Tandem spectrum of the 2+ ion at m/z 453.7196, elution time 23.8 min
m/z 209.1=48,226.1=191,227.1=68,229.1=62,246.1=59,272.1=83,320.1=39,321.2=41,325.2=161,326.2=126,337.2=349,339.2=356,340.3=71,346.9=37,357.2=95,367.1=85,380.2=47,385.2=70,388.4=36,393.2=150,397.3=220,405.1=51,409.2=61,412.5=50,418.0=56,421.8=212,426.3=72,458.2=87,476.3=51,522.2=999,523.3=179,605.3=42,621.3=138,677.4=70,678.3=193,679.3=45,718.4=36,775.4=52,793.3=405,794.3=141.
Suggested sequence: LN[Deamidated]GVEM[Oxidation]AR - confident, 99%
Elemental formula: C36H63N11O14S
Calculated mass: 905.4277 Da
Matched intensity: 53%
Backbone bonds with an ion: 6 of 7
Organism: Mesomycoplasma hyopneumoniae
Neutral mass: 905.425 Da
Residues the ladder does not order: A7-R8
Annotated peaks: 522.2 (y4); 793.3 (y7); 397.3 (y7++); 678.3 (y6); 523.3 (y4 isotope); 393.2 (y3); 794.3 (y7 isotope); 621.3 (y5); 357.2 (a4); 367.1 (b4-H2O); 385.2 (b4); 246.1 (y2); 775.4 (y7-H2O); 679.3 (y6 isotope)

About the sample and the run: Species in the dataset: Mesomycoplasma hyopneumoniae 232 and Mycoplasma feriruminatoris. The sample: strain: 232; material: cells; medium: Hayflick medium without glucose with 0.5% sodium pyruvate; time: 48 h growth. The protease here was trypsin. Recorded with CID fragmentation (instrument: LTQ Orbitrap Velos). MS2 resolution: low (0.5 m/z tolerance).